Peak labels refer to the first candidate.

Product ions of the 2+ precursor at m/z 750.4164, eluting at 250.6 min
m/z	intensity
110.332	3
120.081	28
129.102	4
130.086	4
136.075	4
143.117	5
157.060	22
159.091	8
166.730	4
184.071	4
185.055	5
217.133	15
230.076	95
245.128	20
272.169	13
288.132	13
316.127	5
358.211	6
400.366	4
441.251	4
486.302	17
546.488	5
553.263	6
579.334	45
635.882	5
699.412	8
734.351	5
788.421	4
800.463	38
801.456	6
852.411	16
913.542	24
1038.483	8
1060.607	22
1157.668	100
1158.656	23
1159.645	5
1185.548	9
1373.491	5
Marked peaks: {"y10": 1157.668, "b2": 230.076, "y10^2": 579.334, "y7": 800.463, "imm F": 120.081, "y8": 913.542, "y9": 1060.607, "internal-PF": 245.128, "y4": 486.302, "internal-PF-28": 217.133, "y2": 272.169, "y6": 699.412, "internal-LPF": 358.211, "y11^2": 635.882}
Match: NN[Deamidated]LPFLTNVTLPR 55%; alternatively N[Deamidated]NLPFLTNVTLPR 45%
The peaks do not settle the modification site.
Species: Homo sapiens
Precursor neutral mass: 1498.818 Da

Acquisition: The sample under study is from Homo sapiens. Sample details: fraction: 06. Enzyme used for proteolysis: trypsin. Precursors were fragmented using HCD.